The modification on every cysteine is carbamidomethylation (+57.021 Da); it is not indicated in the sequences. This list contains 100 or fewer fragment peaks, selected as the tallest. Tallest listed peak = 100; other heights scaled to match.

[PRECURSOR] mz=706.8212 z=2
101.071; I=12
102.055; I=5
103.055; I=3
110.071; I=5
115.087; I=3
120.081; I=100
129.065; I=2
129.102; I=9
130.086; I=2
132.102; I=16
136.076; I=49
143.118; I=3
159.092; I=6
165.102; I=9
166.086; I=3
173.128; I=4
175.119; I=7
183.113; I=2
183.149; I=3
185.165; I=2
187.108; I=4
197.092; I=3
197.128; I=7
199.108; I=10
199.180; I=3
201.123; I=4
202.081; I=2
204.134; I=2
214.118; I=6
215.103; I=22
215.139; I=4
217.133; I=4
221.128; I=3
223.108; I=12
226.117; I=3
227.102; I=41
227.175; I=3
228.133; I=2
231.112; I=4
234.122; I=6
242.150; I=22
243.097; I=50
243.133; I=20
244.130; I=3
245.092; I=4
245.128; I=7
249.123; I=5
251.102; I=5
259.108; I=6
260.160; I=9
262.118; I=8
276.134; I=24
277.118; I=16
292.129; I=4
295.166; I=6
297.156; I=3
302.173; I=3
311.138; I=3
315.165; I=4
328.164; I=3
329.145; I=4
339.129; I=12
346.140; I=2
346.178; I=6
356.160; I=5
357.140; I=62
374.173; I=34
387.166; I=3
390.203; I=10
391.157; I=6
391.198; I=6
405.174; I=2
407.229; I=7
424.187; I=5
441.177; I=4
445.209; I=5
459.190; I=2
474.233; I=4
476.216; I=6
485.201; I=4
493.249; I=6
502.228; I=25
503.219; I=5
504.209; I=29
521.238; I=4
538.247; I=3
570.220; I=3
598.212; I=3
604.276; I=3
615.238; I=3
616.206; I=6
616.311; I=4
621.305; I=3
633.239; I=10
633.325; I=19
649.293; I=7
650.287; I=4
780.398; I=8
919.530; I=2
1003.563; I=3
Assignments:
101.071: imm(Q)
102.055: imm(E)
120.081: imm(F)
132.102: y1
199.108: PE-CO internal
214.118: VN internal
215.103: a2
217.133: FP-CO internal
227.102: PE internal
234.122: NF-CO internal
242.150: y2-H2O
243.097: b2
243.133: y2-NH3
245.128: FP internal
249.123: FE-CO internal
259.108: FE-H2O internal
260.160: y2
262.118: NF internal
276.134: FQ internal
277.118: FE internal
329.145: a3
339.129: b3-H2O
356.160: EFP-H2O internal
357.140: b3
374.173: EFP internal
387.166: EFQ-H2O internal
390.203: y3-NH3
405.174: EFQ internal
407.229: y3
424.187: FEF internal
476.216: a4
502.228: PEFQ internal
504.209: b4
521.238: FEFP internal
615.238: b5-H2O
633.325: y5
780.398: y6
Ranked matches:
- (+27.99)-DVNFEFPEFQL, probability 85%
Modified residues: formylation on the N-terminus; Calculated monoisotopic mass: 1411.6296 Da; Precursor mass error: -1.2 ppm; Source protein: Small ribosomal subunit protein eS7 (Rps7, P62082); Location: 184-194; Species: Mus musculus; Order not fixed by the main ion series: D1-V2, P7-E8

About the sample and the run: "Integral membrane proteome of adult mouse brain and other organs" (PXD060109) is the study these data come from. The biological material was derived from Mus musculus. The sample: genotype: wild type; material: spleen; extract: integral membrane fraction (carbonate-extracted); time: adult. The enzyme used for digestion was trypsin.